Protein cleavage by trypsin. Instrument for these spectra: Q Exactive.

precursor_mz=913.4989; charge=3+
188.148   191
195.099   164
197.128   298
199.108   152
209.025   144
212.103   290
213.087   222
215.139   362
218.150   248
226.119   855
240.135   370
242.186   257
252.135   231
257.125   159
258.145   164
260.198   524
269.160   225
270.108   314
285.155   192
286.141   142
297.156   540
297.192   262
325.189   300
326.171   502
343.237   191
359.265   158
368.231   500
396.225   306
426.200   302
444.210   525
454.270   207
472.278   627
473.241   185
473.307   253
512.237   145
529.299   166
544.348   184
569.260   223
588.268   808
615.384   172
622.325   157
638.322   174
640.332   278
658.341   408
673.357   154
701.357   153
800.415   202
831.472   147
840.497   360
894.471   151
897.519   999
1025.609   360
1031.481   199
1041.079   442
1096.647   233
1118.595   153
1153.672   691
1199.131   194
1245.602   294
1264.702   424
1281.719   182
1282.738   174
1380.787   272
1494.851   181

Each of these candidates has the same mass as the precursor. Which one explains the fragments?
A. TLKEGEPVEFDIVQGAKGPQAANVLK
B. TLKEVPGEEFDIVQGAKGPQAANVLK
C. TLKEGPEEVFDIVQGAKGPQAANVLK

It is A, TLKEGEPVEFDIVQGAKGPQAANVLK. Count the b and y ions that match: 19 for A, 16 for B and 17 for C.

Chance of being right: 99%
Labelled peaks: y2 at 260.198; y3 at 359.265; y4 at 473.307; y5 at 544.348; y6 at 615.384; y8 at 840.497; y9 at 897.519; y10 at 1025.609; y11 at 1096.647; y12 at 1153.672; y13 at 1281.719; y14 at 1380.787; y20^2 at 1041.079; b2 at 215.139; b3 at 343.237; b4 at 472.278; b5 at 529.299; b6 at 658.341; b11 at 1245.602; y2-18 at 242.186; y13-17 at 1264.702; b2-18 at 197.128; b4-18 at 454.270; b6-18 at 640.332; int. PQ at 226.119; int. KE-18 at 240.135; int. QGA at 257.125; int. KE at 258.145; int. VQG at 285.155; int. PQA at 297.156; int. EPV at 326.171; int. KEGE at 444.210; int. PVEF at 473.241; int. PVEFD at 588.268; int. PVEFDI at 701.357